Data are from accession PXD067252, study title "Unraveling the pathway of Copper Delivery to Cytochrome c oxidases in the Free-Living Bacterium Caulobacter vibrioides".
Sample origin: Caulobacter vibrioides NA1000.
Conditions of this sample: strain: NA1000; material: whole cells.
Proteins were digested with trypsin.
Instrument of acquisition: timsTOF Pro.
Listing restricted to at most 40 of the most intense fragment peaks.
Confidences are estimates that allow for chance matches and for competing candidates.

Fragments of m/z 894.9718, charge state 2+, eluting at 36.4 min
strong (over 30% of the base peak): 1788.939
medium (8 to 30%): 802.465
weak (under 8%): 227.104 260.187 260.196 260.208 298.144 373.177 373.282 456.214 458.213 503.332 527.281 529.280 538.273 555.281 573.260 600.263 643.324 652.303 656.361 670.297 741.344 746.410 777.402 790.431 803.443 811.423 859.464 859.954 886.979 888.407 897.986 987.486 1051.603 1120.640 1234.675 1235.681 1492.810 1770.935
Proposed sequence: APETGVN(+0.98)AFVGKDELLK
Posterior probability: 95%
Could also be: none found
Modifications: deamidation on N7; Calculated monoisotopic mass: 1787.9305 Da; Share of listed intensity explained: 75%; Bonds covered: 10 of 16; Organism: Caulobacter vibrioides; Observed mass: 1787.929 Da
What each peak is:
- prec, 1788.939
- y7, 802.465
- b6, 555.281
- b7, 670.297
- a6, 527.281
- y16(2+), 859.464
- b8, 741.344
- b10, 987.486
- b7-H2O, 652.303
- y11, 1234.675
- b3, 298.144
- y2, 260.196
- y14(2+), 746.410
- b9, 888.407
- y3, 373.282
- b5, 456.214